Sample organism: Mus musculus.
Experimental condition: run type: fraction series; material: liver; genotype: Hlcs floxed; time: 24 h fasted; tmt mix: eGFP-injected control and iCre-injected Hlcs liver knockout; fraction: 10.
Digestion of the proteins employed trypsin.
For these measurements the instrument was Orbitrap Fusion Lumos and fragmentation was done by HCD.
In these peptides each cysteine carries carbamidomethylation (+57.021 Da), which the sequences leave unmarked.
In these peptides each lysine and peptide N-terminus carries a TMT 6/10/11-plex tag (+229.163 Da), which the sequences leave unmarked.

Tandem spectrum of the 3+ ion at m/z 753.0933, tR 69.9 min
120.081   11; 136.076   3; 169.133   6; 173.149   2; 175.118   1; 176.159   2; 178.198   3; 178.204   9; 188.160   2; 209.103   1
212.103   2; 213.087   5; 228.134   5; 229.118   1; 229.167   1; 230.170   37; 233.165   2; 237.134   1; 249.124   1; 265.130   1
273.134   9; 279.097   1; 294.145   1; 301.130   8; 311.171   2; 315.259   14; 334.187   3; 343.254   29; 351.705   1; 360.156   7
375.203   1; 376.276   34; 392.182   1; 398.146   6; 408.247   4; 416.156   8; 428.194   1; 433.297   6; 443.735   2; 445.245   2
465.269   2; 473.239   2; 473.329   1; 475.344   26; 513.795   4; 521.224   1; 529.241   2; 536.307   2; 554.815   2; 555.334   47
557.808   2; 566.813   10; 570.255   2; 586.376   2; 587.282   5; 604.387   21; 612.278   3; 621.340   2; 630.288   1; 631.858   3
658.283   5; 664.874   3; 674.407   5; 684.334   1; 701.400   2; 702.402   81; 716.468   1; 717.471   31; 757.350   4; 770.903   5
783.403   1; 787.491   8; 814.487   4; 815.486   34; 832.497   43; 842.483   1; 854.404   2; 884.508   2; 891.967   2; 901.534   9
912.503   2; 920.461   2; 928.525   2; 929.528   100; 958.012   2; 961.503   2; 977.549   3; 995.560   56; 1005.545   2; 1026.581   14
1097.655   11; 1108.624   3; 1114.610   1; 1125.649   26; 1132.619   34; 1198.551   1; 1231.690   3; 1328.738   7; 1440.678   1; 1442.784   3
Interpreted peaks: 376.28 [y1 +K]; 475.34 [y2 +V]; 604.39 [y3 +E]; 717.47 [y4 +L]; 832.50 [y5 +D]; 995.56 [y6 +Y]; 1132.62 [y7 +H]; 566.81 [y7++]; 1231.69 [y8 +V]; 1328.74 [y9 +P]; 664.87 [y9++]; 1442.78 [y10 +N]; 958.01 [y14++]; 343.25 [b1 +L]; 555.33 [b3 +PD]; 702.40 [b4 +F]; 815.49 [b5 +I]; 929.53 [b6 +N]; 1026.58 [b7 +P]; 1125.65 [b8 +V]; 631.86 [b9++ +H]; 770.90 [b11++ +YD]; 891.97 [b13++ +LE]; 586.38 [y3-H2O]; 814.49 [y5-H2O]; 977.55 [y6-H2O]; 1114.61 [y7-H2O]; 557.81 [y7-H2O++]; 912.50 [b6-NH3]; 1108.62 [b8-NH3]; 315.26 [a1]; 674.41 [a4]; 787.49 [a5]; 901.53 [a6]; 1097.66 [a8]; 212.10 [int(NP)]; 213.09 [int(PD)]; 228.13 [int(IN)]; 229.12 [int(DL)]; 237.13 [int(VH)]; 273.13 [int(HY-CO)]; 279.10 [int(YD)]; 301.13 [int(HY)]; 311.17 [int(NPV)]; 334.19 [int(PVH)]; 360.16 [int(PDF)]; 375.20 [int(FIN)]; 392.18 [int(YDL)]; 416.16 [int(HYD)]; 473.24 [int(PDFI)]; 521.22 [int(YDLE)]; 529.24 [int(HYDL)]; 587.28 [int(PDFIN)]; 612.28 [int(PVHYD)]; 684.33 [int(PDFINP)]; 120.08 [Imm-F]; 136.08 [Imm-Y]; 230.17 [cleaved tag]
Sequence: LPDFINPVHYDLEVK
Estimated confidence: very strong
Monoisotopic mass: 2256.2560 Da | Precursor error: +0.9 ppm | Explained intensity: 88% | Bonds covered: 13 of 14 | Observed mass: 2256.258 Da | Stretches of unproven order: P2-D3